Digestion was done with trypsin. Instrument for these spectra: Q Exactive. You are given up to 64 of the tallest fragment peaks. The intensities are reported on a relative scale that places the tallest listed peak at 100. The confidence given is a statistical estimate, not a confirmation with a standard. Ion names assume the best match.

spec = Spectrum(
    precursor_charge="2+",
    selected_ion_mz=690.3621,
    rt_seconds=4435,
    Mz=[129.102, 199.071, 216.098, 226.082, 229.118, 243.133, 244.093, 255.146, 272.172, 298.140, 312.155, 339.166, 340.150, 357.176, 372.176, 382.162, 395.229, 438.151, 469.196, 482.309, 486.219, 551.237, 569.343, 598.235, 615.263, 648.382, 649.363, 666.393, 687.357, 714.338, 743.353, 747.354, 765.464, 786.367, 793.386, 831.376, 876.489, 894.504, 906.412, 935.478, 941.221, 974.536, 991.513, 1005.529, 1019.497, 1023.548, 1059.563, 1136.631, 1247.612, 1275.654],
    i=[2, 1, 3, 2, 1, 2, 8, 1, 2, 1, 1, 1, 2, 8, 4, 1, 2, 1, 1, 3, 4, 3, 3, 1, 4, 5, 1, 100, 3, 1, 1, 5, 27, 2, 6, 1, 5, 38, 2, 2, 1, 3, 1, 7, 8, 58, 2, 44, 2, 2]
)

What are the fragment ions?
a2 = 216.098; b2-18 = 226.082; int(EV) = 229.118; int(EL) = 243.133; b2 = 244.093; y2-17 = 255.146; y2 = 272.172; b3-18 = 339.166; b3-17 = 340.150; b3 = 357.176; int(ELE) = 372.176; int(PSPL) = 395.229; b4-17 = 469.196; y4 = 482.309; b4 = 486.219; y5 = 569.343; b5-17 = 598.235; b5 = 615.263; y6-18 = 648.382; y6-17 = 649.363; y6 = 666.393; b6 = 714.338; y7 = 765.464; y8-18 = 876.489; y8 = 894.504; y9-18 = 1005.529; y9 = 1023.548; y10 = 1136.631

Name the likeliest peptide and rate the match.
NELEEVPSPLPR (firm, 99%)